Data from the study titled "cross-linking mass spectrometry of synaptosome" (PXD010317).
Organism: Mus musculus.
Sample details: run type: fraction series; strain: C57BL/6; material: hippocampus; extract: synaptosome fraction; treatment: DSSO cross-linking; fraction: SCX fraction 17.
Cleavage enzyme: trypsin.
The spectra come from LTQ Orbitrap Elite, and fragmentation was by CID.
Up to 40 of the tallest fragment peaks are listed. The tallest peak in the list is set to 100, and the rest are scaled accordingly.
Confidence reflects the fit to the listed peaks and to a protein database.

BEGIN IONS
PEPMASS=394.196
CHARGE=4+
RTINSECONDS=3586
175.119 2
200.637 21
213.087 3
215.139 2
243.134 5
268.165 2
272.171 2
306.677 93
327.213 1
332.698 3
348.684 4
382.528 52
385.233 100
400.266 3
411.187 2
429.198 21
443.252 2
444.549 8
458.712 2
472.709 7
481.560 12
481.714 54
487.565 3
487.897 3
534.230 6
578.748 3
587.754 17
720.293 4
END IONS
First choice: LT(+27.99)ADFRDDPDPRK [20%]; else (+27.99)-LTADFRDDPDPRK [15%]
These differ only in where the modification sits.
Interpreted peaks (first sequence): y3²⁺ at 200.637, internal-DP at 213.087, a2 at 215.139, b2 at 243.134, y5²⁺ at 306.677, y9³⁺ at 382.528, y3 at 400.266, b4-H2O at 411.187, b4 at 429.198, y11³⁺ at 444.549, b8-H2O²⁺ at 472.709, b8²⁺ at 481.714, y12³⁺ at 487.565, y12³⁺ 13C at 487.897, internal-DFRD at 534.230, b10-H2O²⁺ at 578.748, b10²⁺ at 587.754